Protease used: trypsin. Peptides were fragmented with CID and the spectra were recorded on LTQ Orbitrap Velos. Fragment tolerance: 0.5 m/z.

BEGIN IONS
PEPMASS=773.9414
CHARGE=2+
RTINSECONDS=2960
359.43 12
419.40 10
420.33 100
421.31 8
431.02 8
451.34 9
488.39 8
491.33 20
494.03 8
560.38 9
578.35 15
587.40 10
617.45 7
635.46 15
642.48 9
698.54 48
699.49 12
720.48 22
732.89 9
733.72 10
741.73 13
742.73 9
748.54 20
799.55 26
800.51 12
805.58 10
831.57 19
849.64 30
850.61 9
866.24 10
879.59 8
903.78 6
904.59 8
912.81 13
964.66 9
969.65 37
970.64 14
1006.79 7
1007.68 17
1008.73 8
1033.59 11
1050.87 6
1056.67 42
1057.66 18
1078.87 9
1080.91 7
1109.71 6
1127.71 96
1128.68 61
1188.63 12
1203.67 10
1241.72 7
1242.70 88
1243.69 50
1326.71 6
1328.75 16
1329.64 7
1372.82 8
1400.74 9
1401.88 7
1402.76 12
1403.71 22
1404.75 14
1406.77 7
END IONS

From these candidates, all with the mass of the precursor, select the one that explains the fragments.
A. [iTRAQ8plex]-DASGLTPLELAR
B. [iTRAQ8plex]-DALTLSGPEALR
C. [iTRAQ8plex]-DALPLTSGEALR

Result: A, [iTRAQ8plex]-DASGLTPLELAR.

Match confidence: high, 99%
Fragment ions:
y3+: 359.43
b1+: 420.33
b1+ isotope: 421.31
y4+: 488.39
b2+: 491.33
b3-H2O+: 560.38
b3+: 578.35
b4-H2O+: 617.45
b4+: 635.46
y6+: 698.54
y6+ isotope: 699.49
a5+: 720.48
b5+: 748.54
y7+: 799.55
y7+ isotope: 800.51
b6-H2O+: 831.57
b6+: 849.64
b6+ isotope: 850.61
y9+: 969.65
y9+ isotope: 970.64
y10+: 1056.67
y10+ isotope: 1057.66
y11-H2O+: 1109.71
y11+: 1127.71
y11+ isotope: 1128.68
b9+: 1188.63
b11+: 1372.82